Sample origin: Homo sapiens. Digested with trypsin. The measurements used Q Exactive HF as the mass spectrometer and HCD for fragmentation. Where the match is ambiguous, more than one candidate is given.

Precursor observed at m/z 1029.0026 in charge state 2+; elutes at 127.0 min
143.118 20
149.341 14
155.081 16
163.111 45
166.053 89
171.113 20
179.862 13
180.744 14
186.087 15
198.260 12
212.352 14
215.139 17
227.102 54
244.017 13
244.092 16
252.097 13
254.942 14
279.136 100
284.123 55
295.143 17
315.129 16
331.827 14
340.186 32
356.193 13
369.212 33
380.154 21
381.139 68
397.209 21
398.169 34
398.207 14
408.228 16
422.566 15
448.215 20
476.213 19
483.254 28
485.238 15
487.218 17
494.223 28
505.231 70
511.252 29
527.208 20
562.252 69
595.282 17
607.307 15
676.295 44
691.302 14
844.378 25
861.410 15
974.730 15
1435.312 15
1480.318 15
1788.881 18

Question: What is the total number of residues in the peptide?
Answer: Residue count: 19.

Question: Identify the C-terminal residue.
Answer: Methionine, symbol M.

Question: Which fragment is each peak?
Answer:
143.118	a2
166.053	y1
171.113	b2
215.139	y2-CH4SO
279.136	y2
284.123	int GPE
315.129	int ANE
340.186	int PEI
356.193	b4
397.209	int GPEI
398.169	int NGPE
408.228	int FFL
485.238	b5
487.218	y4-H2O
505.231	y4
562.252	y5
676.295	y6
844.378	b9-NH3
861.410	b9

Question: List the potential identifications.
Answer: AVANETGAFFFLINGPEIM(+15.99)
Confidence: near certain

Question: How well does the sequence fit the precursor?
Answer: We calculate m/z 1029.0061, so the error is -3.4 ppm.

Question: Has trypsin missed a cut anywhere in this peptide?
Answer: Missed cleavages: none.